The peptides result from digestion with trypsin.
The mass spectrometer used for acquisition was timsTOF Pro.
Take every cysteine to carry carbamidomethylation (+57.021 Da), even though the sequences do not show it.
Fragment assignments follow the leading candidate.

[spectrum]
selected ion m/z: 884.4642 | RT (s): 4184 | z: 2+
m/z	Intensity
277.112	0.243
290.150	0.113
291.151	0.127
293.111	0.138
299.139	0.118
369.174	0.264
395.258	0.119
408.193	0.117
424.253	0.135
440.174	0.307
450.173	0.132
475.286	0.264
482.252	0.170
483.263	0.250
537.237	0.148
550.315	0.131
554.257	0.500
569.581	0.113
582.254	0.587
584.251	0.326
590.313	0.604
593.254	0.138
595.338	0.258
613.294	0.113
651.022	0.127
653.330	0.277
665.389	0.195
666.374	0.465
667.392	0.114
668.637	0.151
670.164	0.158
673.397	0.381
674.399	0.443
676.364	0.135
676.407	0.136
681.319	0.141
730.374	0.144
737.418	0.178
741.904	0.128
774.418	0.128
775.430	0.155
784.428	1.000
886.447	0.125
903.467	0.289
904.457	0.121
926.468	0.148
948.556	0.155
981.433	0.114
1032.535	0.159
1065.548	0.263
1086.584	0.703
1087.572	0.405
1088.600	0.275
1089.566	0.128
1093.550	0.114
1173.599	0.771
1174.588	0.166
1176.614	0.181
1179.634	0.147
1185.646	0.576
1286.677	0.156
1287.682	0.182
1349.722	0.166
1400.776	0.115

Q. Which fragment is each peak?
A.
784.428 y15++
1173.599 y11
590.313 y5
666.374 b7
903.467 y8
369.174 b4
475.286 y4
1065.548 b11
595.338 b6
1287.682 y12 M+1
737.418 b8
482.252 b5
1286.677 y12
775.430 y15-H2O++
774.418 y7
886.447 y8-NH3
395.258 internal-PALL

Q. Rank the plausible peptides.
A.
  AEPALLAAQEALDTLNK: 99%

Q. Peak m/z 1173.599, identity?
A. m/z 1173.599 is identified as y11, representing the last 11 residues (AAQEALDTLNK), charge 1+.

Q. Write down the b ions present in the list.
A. b4, b5, b6, b7, b8 and b11.

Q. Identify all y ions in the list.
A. y4, y5, y7, y8, y11, y12 and y15.

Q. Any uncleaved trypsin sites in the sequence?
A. It has none.